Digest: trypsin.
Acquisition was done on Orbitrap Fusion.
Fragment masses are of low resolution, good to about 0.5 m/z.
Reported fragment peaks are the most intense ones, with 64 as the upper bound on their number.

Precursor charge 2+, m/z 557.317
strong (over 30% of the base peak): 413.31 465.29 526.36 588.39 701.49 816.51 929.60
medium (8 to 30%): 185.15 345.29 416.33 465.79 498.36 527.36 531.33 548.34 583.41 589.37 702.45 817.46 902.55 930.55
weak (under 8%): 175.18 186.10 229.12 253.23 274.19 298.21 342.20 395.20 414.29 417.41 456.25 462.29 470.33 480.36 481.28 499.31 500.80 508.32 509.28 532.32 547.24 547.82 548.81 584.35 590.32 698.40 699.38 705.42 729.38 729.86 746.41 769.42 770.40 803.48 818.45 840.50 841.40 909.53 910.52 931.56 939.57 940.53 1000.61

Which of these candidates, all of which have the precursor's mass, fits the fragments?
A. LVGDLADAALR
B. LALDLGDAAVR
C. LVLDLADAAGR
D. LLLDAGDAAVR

Candidate B.

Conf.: 0.99
Assigned peaks:
- y1, 175.18
- y2, 274.19
- y3, 345.29
- y4, 416.33
- y5, 531.33
- y6, 588.39
- y7, 701.49
- y8, 816.51
- y9, 929.60
- y9^2+, 465.29
- y10, 1000.61
- y10^2+, 500.80
- b2, 185.15
- b3, 298.21
- b4, 413.31
- b5, 526.36
- b6, 583.41
- b7, 698.40
- b8, 769.42
- b9, 840.50
- b10, 939.57
- b4-18, 395.20
- b5-18, 508.32
- a5, 498.36
- prec-18^2+, 548.34
- b4 iso1, 414.29
- y4 iso1, 417.41
- b5 iso1, 527.36
- y5 iso1, 532.32
- b6 iso1, 584.35
- y6 iso1, 589.37
- b7 iso1, 699.38
- y7 iso1, 702.45
- b8 iso1, 770.40
- y8 iso1, 817.46
- b9 iso1, 841.40
- y9 iso1, 930.55
- b10 iso1, 940.53